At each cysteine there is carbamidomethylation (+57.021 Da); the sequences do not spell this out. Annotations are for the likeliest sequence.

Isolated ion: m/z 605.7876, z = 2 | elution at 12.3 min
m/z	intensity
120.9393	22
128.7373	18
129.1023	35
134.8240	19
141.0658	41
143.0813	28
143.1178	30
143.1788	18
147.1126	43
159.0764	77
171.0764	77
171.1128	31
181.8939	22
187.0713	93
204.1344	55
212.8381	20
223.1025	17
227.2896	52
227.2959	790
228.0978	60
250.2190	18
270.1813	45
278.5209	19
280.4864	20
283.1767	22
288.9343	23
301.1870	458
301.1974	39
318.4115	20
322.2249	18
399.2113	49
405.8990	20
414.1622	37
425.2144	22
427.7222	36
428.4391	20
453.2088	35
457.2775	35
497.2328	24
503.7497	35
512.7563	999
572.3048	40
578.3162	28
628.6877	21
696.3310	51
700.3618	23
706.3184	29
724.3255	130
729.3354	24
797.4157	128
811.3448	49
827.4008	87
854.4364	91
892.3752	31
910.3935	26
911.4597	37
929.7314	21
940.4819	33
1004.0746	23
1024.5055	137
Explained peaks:
147.1126  y1 +K
204.1344  y2 +G
301.1870  y3 +P
457.2775  y5 +GV
572.3048  y6 +D
700.3618  y8 +GA
797.4157  y9 +P
399.2113  y9++
854.4364  y10 +G
427.7222  y10++
911.4597  y11 +G
1024.5055  y12 +P(+15.99)
512.7563  y12++
187.0713  b2 +GE
414.1622  b5 +P(+15.99)GG
910.3935  b11
129.1023  y1-H2O
283.1767  y3-H2O
503.7497  y12-H2O++
892.3752  b11-H2O
159.0764  a2
143.0813  internal-P(+15.99)G-CO
171.0764  internal-P(+15.99)G
228.0978  internal-P(+15.99)GG
453.2088  internal-P(+15.99)GGPGA
497.2328  internal-PGADGV
Best candidate: GEP(+15.99)GGPGADGVPGK [high, 90%]
Modified residues: oxidation on P3 | Chemical formula: C50H79N15O20 | Bond coverage: 10 of 13 | Protein: Collagen alpha-1(III) chain (COL3A1, P02461) | Position in protein: 744-757 | Precursor neutral mass: 1209.561 Da

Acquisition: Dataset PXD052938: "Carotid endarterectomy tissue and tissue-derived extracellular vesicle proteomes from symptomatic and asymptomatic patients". Species sampled: Homo sapiens. Proteins were proteolysed with trypsin. Peptides were fragmented with HCD and the spectra were recorded on Orbitrap Exploris 480.